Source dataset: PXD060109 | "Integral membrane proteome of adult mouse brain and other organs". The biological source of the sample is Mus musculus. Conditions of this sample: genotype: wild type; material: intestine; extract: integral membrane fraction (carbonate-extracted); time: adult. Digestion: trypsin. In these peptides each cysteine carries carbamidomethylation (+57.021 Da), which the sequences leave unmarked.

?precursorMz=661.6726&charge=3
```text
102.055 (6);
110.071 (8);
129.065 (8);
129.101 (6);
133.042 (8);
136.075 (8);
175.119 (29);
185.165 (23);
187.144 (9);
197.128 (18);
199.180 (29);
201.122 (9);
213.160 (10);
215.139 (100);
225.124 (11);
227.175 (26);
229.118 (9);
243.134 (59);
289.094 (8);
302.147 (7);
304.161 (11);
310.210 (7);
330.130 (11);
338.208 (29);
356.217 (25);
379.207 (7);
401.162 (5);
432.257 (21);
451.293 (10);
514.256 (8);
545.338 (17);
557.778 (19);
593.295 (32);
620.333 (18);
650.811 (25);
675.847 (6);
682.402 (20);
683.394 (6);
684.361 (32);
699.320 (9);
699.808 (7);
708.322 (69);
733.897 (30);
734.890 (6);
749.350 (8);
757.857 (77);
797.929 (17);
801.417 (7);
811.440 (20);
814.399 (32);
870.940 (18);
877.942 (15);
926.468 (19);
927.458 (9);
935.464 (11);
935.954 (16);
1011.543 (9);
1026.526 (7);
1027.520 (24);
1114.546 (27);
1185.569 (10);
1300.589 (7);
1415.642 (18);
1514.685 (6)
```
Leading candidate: EIILVDDASTDEHLKER, probability 0.99
Mods: none
Chemical formula: C84H139N23O32
Calculated mass: 1981.9956 Da
Error: +0.2 ppm
Backbone bonds with an ion: 15 of 16
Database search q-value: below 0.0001
Protein: Polypeptide N-acetylgalactosaminyltransferase 6 (Galnt6, Q8C7U7)
Organism: Mus musculus
Precursor neutral mass: 1981.996 Da
Matched peaks:
* 175.119 = y1
* 304.161 = y2
* 432.257 = y3
* 545.338 = y4
* 682.402 = y5
* 811.440 = y6
* 926.468 = y7
* 1027.520 = y8
* 514.256 = y8^2
* 1114.546 = y9
* 557.778 = y9^2
* 593.295 = y10^2
* 650.811 = y11^2
* 1415.642 = y12
* 708.322 = y12^2
* 757.857 = y13^2
* 814.399 = y14^2
* 870.940 = y15^2
* 243.134 = b2
* 356.217 = b3
* 683.394 = b6
* 699.320 = y12-H2O^2
* 699.808 = y12-NH3^2
* 749.350 = y13-NH3^2
* 225.124 = b2-H2O
* 338.208 = b3-H2O
* 451.293 = b4-H2O
* 102.055 = a1
* 215.139 = a2
* 185.165 = LV-CO internal
* 199.180 = II-CO internal
* 213.160 = LV internal
* 227.175 = II internal
* 330.130 = VDD internal
* 110.071 = immonium H